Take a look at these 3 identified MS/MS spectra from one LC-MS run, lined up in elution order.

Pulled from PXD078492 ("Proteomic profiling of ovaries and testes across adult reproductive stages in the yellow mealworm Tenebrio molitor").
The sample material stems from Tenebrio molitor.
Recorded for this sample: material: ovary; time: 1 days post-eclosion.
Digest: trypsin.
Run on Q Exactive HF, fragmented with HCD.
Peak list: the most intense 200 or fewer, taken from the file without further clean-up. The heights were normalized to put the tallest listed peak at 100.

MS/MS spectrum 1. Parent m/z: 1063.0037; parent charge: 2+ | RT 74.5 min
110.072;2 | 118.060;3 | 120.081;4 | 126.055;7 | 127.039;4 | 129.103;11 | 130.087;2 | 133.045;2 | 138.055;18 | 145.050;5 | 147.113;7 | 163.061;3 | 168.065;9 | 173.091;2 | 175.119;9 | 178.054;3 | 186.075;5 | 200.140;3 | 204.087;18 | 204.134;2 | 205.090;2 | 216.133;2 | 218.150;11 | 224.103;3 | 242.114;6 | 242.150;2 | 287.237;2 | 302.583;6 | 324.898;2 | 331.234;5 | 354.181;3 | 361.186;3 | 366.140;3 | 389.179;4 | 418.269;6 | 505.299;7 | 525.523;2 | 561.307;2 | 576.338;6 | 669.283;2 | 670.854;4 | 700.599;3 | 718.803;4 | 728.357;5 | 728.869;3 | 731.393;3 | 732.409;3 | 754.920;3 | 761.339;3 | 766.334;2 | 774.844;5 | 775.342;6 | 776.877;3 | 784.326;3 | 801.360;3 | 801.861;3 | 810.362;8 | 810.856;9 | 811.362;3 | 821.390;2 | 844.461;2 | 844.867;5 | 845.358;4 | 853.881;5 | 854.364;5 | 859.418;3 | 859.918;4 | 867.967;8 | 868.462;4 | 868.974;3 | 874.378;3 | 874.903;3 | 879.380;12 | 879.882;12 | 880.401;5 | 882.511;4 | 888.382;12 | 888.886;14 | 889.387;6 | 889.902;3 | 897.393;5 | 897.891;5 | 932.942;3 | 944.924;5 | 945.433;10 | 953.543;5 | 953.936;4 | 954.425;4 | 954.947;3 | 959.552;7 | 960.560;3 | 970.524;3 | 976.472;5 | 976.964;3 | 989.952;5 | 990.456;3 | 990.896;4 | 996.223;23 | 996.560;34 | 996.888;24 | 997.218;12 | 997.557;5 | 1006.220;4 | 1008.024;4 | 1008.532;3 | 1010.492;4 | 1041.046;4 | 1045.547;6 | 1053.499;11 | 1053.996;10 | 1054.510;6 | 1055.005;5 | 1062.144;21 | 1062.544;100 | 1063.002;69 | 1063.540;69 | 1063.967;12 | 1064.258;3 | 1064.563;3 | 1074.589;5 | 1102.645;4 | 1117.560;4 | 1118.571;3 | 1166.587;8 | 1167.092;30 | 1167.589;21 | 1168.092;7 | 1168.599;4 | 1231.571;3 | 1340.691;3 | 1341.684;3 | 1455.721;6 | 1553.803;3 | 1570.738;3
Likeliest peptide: ATSFFDDEHDRNLASSLAK isolated at M+1
Reliability: 0.99
Interpreted peaks: H immonium at 110.072, F immonium at 120.081, y1-H2O+ at 129.103, y1-NH3+ at 130.087, y1+ at 147.113, b2+ at 173.091, y2-H2O+ at 200.140, y2+ at 218.150, b3-H2O+ at 242.114, y3+ at 331.234, b4-H2O+ at 389.179, y4+ at 418.269, y5+ at 505.299, y6+ at 576.338, b6+ at 669.283, y12++ at 670.854, y13++ at 728.357, b13-NH3++ at 766.334, b13++ at 774.844, b13++ isotope at 775.342, y14-H2O++ at 776.877, b7+ at 784.326, b14-H2O++ at 801.360, b14-H2O++ isotope at 801.861, b14++ at 810.362, b15-H2O++ at 844.867, b15-NH3++ at 845.358, b15++ at 853.881, y15++ at 859.418, y15++ isotope at 859.918, b16-H2O++ at 888.382, b16-H2O++ isotope at 888.886, b16-H2O++ 2nd isotope at 889.387, b16++ at 897.393, b16++ isotope at 897.891, y16++ at 932.942, b17-H2O++ at 944.924, b17-NH3++ at 945.433, b17++ at 953.936, y9+ at 959.552, y9+ isotope at 960.560, y17++ at 976.472, precursor-H2O++ at 1053.499, precursor-H2O++ isotope at 1053.996, y10+ at 1074.589, y12+ at 1340.691, y12+ isotope at 1341.684, y13+ at 1455.721, y14+ at 1570.738

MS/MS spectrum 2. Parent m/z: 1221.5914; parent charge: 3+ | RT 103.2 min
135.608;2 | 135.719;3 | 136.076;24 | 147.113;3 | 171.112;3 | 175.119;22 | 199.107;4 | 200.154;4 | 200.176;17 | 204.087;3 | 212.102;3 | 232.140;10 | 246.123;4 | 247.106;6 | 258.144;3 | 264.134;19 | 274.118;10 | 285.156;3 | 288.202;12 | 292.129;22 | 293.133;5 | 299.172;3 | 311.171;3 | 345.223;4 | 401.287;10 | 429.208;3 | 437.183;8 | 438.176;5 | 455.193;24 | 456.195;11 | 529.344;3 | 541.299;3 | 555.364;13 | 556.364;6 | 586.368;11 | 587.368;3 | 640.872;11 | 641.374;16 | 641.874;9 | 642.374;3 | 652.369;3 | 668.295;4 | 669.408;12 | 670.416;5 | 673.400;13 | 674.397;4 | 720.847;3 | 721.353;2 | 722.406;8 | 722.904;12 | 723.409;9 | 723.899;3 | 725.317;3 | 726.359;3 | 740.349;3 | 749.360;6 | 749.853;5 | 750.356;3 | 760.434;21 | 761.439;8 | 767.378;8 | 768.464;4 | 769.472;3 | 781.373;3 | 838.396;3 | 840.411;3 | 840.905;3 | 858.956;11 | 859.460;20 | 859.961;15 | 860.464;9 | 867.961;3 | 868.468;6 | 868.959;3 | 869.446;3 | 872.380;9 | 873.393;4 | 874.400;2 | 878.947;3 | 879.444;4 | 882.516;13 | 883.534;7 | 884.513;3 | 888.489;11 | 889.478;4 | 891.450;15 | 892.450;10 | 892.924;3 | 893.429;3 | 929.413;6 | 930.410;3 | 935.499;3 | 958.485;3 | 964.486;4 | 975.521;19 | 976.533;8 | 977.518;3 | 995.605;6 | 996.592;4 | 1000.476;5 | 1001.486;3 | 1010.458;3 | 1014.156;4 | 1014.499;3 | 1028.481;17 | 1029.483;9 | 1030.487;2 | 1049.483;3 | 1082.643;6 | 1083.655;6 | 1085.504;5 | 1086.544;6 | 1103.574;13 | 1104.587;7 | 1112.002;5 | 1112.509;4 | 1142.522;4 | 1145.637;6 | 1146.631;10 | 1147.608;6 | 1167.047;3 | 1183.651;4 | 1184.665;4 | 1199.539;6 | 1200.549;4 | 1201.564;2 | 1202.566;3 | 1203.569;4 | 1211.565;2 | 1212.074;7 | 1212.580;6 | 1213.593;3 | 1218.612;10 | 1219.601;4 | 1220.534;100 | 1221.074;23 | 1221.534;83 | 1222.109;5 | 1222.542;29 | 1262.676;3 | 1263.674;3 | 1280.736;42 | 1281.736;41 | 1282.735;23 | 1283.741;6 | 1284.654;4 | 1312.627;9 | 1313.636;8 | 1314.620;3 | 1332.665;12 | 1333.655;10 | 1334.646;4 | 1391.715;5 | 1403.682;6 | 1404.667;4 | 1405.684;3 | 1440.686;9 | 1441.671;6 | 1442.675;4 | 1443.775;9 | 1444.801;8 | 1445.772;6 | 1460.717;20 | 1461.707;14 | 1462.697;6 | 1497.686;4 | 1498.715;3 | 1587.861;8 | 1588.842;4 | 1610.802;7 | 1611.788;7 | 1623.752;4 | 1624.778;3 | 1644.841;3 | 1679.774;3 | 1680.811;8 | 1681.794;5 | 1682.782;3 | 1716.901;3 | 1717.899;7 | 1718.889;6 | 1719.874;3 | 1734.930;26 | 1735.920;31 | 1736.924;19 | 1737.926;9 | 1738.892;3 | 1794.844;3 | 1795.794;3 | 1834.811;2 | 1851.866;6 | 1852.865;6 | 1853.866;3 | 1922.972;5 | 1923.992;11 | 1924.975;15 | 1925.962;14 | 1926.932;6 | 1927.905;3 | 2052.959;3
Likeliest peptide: AASVSDHGFGVGGGLQGLSLGNGYGANDQSQSSGQIIR isolated at M+1
Reliability: 0.90
Other candidates: AASVSDHGFGVGGGLQGLSLGN[Deamidated]GYGANDQSQSSGQIIR [0.05]
Either deamidation, or the instrument picked a heavier isotope.
Interpreted peaks, taking the likeliest candidate: Y immonium at 136.076, y1+ at 175.119, b3-H2O+ at 212.102, internal ASV at 258.144, internal LGN at 285.156, y2+ at 288.202, internal YGA at 292.129, internal YGA isotope at 293.133, internal GLQ at 299.172, b4-H2O+ at 311.171, y3+ at 401.287, y4+ at 529.344, y5+ at 586.368, y5+ isotope at 587.368, b7+ at 668.295, y6+ at 673.400, y6+ isotope at 674.397, b16++ at 720.847, b16++ isotope at 721.353, b8+ at 725.317, b17-H2O++ at 740.349, b17++ at 749.360, y7+ at 760.434, y7+ isotope at 761.439, b19-H2O++ at 840.411, b19-H2O++ isotope at 840.905, b9+ at 872.380, y8+ at 888.489, b10+ at 929.413, b10+ isotope at 930.410, y9-NH3+ at 958.485, y9+ at 975.521, b11-H2O+ at 1010.458, b11+ at 1028.481, b11+ isotope at 1029.483, b11+ 2nd isotope at 1030.487, b12+ at 1085.504, y10-NH3+ at 1086.544, y10+ at 1103.574, y10+ isotope at 1104.587, b13+ at 1142.522, y23-NH3++ at 1167.047, b14+ at 1199.539, b14+ isotope at 1200.549, y11+ at 1218.612, b15+ at 1312.627, b15+ isotope at 1313.636, y12-H2O+ at 1314.620, y12+ at 1332.665, y13+ at 1403.682, b16+ at 1440.686, y14+ at 1460.717, b17+ at 1497.686, b18+ at 1610.802, y15+ at 1623.752, y16+ at 1680.811, y17+ at 1794.844, y18-NH3+ at 1834.811, y18+ at 1851.866, y18+ isotope at 1852.865, y18+ 2nd isotope at 1853.866

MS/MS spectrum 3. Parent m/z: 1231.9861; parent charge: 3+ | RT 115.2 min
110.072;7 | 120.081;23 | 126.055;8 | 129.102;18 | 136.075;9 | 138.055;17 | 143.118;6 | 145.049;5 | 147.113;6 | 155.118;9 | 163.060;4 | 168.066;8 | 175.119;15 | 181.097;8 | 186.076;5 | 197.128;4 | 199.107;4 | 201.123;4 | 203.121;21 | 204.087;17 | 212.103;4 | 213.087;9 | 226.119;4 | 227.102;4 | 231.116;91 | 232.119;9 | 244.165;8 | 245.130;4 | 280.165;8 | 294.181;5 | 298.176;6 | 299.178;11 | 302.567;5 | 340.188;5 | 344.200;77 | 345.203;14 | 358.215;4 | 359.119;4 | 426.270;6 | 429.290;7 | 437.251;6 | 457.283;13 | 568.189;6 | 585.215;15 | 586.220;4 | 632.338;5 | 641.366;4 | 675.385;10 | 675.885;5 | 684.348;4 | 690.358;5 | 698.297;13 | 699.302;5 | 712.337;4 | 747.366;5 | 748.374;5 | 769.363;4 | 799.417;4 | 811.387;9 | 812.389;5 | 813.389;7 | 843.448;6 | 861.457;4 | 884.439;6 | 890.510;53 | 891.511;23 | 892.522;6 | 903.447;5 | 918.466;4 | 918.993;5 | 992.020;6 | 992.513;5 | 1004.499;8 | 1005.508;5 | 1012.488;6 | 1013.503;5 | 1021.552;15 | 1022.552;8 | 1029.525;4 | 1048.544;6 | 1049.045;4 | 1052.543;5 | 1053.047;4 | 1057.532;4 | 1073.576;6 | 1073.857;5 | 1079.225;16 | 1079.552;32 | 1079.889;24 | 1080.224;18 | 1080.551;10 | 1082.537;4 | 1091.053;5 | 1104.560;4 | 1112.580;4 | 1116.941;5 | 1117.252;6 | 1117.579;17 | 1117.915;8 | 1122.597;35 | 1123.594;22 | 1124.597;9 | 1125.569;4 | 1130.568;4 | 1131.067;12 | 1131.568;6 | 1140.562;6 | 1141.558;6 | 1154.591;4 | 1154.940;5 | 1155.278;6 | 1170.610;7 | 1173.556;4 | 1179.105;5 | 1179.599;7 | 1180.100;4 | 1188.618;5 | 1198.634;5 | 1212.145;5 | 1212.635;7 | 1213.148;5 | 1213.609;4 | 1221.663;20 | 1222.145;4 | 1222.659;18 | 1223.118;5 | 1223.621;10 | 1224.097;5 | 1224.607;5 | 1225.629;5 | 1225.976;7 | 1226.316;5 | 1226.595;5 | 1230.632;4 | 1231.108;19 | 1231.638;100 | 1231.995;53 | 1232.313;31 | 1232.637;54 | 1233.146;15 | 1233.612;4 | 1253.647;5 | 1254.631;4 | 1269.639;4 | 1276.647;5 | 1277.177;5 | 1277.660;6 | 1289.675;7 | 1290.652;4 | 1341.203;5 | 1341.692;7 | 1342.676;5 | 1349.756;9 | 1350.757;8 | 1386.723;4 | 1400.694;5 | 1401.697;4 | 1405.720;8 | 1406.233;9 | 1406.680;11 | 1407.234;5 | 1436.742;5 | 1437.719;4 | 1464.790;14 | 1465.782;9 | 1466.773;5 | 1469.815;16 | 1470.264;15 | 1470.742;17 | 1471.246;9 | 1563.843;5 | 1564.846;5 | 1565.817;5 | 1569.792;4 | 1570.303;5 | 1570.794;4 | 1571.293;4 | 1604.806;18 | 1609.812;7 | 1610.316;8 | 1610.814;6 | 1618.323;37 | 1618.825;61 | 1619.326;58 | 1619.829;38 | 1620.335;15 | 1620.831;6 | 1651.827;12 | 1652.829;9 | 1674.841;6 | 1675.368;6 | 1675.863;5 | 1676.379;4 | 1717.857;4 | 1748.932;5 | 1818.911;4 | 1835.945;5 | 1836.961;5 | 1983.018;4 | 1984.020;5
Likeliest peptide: VMILPTVKEEEAQQLFSGQVDKVTMPSGIVYVR isolated at M+2
Reliability: 0.99
Interpreted peaks: F immonium at 120.081, Y immonium at 136.075, y1+ at 175.119, internal PT-H2O at 181.097, internal PT at 199.107, internal TV at 201.123, a2+ at 203.121, b2+ at 231.116, b2+ isotope at 232.119, internal MI at 245.130, internal PTV-H2O at 280.165, internal PTV at 298.176, b3+ at 344.200, b3+ isotope at 345.203, internal MIL at 358.215, internal PTVK at 426.270, a4+ at 429.290, y3+ at 437.251, b4+ at 457.283, y12++ at 675.385, y12++ isotope at 675.885, y8+ at 890.510, y8+ isotope at 891.511, y8+ 2nd isotope at 892.522, y18++ at 992.020, y18++ isotope at 992.513, y9+ at 1021.552, y9+ isotope at 1022.552, y20++ at 1112.580, y10+ at 1122.597, y10+ isotope at 1123.594, y10+ 2nd isotope at 1124.597, y22++ at 1212.145, y11+ at 1221.663, y11+ isotope at 1222.659, precursor-NH3+++ at 1225.629, y23++ at 1276.647, b23-NH3++ at 1277.177, y12+ at 1349.756, y12+ isotope at 1350.757, y25++ at 1405.720, y25++ isotope at 1406.233, y13+ at 1464.790, y13+ isotope at 1465.782, y13+ 2nd isotope at 1466.773, y14+ at 1563.843, y14+ isotope at 1564.846, y28++ at 1569.792, y28++ isotope at 1570.303, y28++ 2nd isotope at 1570.794, y28++ 3rd isotope at 1571.293, y29-NH3++ at 1609.812, y29-NH3++ isotope at 1610.316, y29-NH3++ 2nd isotope at 1610.814, y29++ at 1618.323, y29++ isotope at 1618.825, y29++ 2nd isotope at 1619.326, y29++ 3rd isotope at 1619.829, y16+ at 1748.932, y17+ at 1835.945, y17+ isotope at 1836.961, y18+ at 1983.018, y18+ isotope at 1984.020